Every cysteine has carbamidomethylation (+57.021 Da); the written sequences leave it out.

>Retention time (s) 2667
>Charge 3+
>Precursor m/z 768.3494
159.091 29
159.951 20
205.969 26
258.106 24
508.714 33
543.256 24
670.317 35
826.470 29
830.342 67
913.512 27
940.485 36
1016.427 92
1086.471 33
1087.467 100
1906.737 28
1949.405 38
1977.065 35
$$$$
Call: QEAEKYPGAELAWCQEEHK
Estimated probability: 0.90
PTMs: only the fixed ones | Error: -2.6 ppm | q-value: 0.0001 | Observed mass: 2302.026 Da | Residues the ladder does not order: Q1-E2, A3-L11, Q15-K19
Matched peaks:
159.09,imm W
258.11,b2+
508.71,y7++
543.26,b10-H2O++
670.32,y5+
830.34,y6+
1016.43,y7+
1086.47,b10-NH3+
1087.47,y8+

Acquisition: This sample is of Homo sapiens origin. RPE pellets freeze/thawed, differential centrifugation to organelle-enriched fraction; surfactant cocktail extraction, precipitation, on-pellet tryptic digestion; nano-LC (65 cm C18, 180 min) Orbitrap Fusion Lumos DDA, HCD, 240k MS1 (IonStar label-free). Digestion protease: trypsin. Instrument for these spectra: Orbitrap Fusion Lumos.